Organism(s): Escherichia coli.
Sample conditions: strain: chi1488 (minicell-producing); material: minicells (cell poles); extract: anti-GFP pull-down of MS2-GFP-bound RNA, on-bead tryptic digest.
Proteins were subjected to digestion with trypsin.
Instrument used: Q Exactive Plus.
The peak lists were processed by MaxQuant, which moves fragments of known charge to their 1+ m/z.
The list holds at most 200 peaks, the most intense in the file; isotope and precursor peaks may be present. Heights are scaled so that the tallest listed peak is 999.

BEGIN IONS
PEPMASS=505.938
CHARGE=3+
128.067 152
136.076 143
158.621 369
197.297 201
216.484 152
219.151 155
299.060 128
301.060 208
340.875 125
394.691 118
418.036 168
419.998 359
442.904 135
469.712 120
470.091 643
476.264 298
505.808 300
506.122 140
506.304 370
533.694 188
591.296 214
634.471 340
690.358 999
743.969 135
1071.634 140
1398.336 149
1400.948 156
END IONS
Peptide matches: {"AGPLAGYPVVDMGIR": "tentative"}
Annotation: imm. Y = 136.076 | y4 = 476.264 | y5 = 591.296 | y6 = 690.358